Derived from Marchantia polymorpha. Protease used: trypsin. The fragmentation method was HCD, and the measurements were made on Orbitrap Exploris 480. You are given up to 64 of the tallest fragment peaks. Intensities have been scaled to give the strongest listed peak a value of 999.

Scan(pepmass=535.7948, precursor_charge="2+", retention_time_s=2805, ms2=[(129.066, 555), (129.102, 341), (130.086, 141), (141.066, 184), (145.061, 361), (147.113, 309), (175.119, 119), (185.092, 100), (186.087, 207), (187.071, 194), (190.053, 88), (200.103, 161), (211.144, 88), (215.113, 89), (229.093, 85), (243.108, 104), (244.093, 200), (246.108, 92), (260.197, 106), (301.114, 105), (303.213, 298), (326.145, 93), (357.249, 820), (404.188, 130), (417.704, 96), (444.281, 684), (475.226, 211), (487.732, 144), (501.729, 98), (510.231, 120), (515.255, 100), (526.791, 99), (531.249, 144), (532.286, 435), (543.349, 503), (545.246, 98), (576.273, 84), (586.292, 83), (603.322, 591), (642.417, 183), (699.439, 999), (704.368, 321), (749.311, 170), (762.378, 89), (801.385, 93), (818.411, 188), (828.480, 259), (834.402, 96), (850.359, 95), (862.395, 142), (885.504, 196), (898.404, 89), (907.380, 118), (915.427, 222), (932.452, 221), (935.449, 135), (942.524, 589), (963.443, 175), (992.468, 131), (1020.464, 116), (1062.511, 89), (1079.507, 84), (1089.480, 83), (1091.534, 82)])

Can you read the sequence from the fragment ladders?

Taking the precursor at m/z 535.7948 with its charge of 2+, we get a neutral mass of 1069.575 Da.

The y series goes from the C-terminus, and its starting value is water plus a proton (19.018):
y1 147.113: +128.095 = K
y2 260.197: +113.084 = L/I
y3 357.249: +97.052 = P
y4 444.281: +87.032 = S
y5 543.349: +99.068 = V
y6 642.417: +99.068 = V
y7 699.439: +57.022 = G
y8 828.480: +129.041 = E
y9 885.504: +57.024 = G
y10 942.524: +57.020 = G
The gap from the last y ion to the whole peptide (MH+) is 128.06, which corresponds to possibly Q, or A + G

Here is the b series, read from the N-terminus and starting from a proton (1.007):
b? 129.066: +128.059 = possibly Q, or A + G
b? 186.087: +57.021 = G
b? 243.108: +57.021 = G

Partial sequence: (128.059 Da)GGEGVVSPLK. L = Leu or Ile.

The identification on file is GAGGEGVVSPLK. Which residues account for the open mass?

- GA: calculated 128.059, observed 128.059
The whole peptide comes to 1069.577 Da, against 1069.575 measured.

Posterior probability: 0.99
Identified fragments: y1 = 147.113 | y2 = 260.197 | y3 = 357.249 | y4 = 444.281 | y5 = 543.349 | y6 = 642.417 | y7 = 699.439 | y8 = 828.480 | y9 = 885.504 | y10 = 942.524 | b2 = 129.066 | b3 = 186.087 | b4 = 243.108 | y1-H2O = 129.102 | y1-NH3 = 130.086 | b7-H2O = 510.231 | a4 = 215.113 | p-H2O 2+ = 526.791 | int(SP) = 185.092 | int(GE) = 187.071 | int(PL) = 211.144 | int(GGE) = 244.093 | int(GGEG) = 301.114